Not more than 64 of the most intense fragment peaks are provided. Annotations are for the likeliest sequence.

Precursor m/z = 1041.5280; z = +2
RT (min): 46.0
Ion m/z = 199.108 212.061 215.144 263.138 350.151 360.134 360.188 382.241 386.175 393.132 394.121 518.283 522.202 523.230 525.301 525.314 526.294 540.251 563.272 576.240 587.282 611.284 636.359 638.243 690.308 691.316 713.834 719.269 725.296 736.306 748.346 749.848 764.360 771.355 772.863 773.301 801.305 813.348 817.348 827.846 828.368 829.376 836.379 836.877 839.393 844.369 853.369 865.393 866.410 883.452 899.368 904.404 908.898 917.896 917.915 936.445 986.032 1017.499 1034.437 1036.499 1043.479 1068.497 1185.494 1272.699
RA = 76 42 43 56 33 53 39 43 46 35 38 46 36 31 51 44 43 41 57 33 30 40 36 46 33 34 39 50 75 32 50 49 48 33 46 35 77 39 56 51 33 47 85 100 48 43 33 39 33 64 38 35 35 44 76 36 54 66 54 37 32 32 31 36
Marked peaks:
b2	199.108
b6	525.301
y6	725.296
Sequence: PTGVAVHPSGDIIIADYDNK
Certainty: unlikely
Next best: WAGAASSGELSFSLRTNATR (unlikely)
Measured neutral mass: 2081.041 Da

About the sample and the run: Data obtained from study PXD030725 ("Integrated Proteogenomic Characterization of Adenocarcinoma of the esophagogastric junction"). Sampled organism(s): Homo sapiens. Experimental condition: material: esophagogastric junction tissue. Protein cleavage by trypsin. Which instrument? autoflex.